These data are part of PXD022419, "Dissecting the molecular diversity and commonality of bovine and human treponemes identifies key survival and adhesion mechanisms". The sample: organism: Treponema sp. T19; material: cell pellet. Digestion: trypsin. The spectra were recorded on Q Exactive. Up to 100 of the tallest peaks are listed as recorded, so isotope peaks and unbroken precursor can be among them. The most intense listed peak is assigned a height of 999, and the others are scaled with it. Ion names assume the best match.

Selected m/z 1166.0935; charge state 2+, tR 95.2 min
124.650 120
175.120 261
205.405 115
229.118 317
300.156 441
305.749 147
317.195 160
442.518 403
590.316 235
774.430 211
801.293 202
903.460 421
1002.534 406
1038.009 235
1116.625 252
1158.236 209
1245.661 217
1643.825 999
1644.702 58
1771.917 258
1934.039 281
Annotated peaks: 175.120: y1, 317.195: y3, 590.316: y5, 774.430: y7, 903.460: y8, 1002.534: y9, 1643.825: y15, 1771.917: y16, 229.118: b2, 300.156: b3
Likeliest peptide: LDAIM(ox)QGDLNEIVEALC(cam)IAAR (prob. 99%)
Mods: oxidation on M5 and carbamidomethylation on C17
Calculated mass: 2330.1610 Da
Mass error: +4.9 ppm
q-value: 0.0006
Order not fixed by the main ion series: L1-D2, I4-M5, G7-I12, A15-L16, C17-I18